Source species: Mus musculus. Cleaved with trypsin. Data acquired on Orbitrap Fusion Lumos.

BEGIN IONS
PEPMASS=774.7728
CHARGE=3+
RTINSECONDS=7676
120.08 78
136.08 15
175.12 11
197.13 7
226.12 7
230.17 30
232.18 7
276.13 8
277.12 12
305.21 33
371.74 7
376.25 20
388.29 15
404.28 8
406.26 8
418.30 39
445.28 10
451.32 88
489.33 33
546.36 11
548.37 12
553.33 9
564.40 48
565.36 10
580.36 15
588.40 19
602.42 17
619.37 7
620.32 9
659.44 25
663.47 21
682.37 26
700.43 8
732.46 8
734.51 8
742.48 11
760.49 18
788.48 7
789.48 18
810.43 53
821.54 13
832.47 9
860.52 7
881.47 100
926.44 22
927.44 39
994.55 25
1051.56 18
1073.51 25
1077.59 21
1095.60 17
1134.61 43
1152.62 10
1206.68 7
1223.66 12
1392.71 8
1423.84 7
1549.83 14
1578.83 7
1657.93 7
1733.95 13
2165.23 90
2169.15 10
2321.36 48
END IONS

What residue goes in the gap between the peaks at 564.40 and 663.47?
gap=99.07; residue=valine (V); residue mass=99.07

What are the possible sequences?
[TMTpro]-TFEQALTGAFMSAVIK[TMTpro]
ID confidence: 99%

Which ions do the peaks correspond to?
451.32 [y1] | 564.40 [y2] | 663.47 [y3] | 734.51 [y4] | 821.54 [y5] | 406.26 [b1] | 553.33 [b2] | 682.37 [b3] | 810.43 [b4] | 881.47 [b5] | 994.55 [b6] | 1095.60 [b7] | 1152.62 [b8] | 1223.66 [b9] | 1423.84 [y11-H2O] | 1077.59 [b7-H2O] | 1134.61 [b8-H2O] | 276.13 [GAF internal] | 277.12 [FE internal] | 120.08 [immonium F] | 305.21 [intact tag]

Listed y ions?
y1, y2, y3, y4 and y5.